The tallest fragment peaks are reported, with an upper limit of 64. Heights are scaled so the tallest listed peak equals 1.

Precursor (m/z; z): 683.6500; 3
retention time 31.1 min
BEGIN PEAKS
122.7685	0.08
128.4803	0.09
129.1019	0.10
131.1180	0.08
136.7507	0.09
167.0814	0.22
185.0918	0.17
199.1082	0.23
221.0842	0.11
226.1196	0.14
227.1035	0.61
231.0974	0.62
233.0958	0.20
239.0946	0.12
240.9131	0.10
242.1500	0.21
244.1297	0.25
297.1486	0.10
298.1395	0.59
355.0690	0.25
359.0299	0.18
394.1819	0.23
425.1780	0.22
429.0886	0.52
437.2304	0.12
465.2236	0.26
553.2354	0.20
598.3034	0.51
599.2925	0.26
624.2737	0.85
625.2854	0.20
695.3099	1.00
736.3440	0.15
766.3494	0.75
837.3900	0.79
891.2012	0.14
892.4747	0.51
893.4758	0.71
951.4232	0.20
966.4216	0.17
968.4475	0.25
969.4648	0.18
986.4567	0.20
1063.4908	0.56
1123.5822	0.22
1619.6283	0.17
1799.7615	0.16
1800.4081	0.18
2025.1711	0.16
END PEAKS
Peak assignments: {"231.0974": "y2 +PD", "425.1780": "y4 +GH", "553.2354": "y5 +Q", "624.2737": "y6 +A", "695.3099": "y7 +A", "766.3494": "y8 +A", "837.3900": "y9 +A", "966.4216": "y10 +E", "1063.4908": "y11 +P", "986.4567": "b9", "598.3034": "b5-H2O", "599.2925": "b5-NH3", "968.4475": "b9-H2O", "233.0958": "a2", "167.0814": "int SP-H2O", "185.0918": "int SP", "199.1082": "int PE-CO", "227.1035": "int PE", "298.1395": "int PEA", "394.1819": "int AQGH"}
Proposed peptide: EMNKLPAN[Deamidated]SPEAAAAQGHPD
Chance of being right: 70%
Other possibilities: EMN[Deamidated]KLPANSPEAAAAQGHPD - 20%
Positional isomers that this scan does not fully resolve.
Source protein: Sodium- and chloride-dependent glycine transporter 2 (SLC6A5, Q9Y345); Location: 8-27; Protein's organism: Homo sapiens; Precursor neutral mass: 2047.928 Da

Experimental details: Sample origin: Homo sapiens. Tandem mass spectra were obtained by HCD.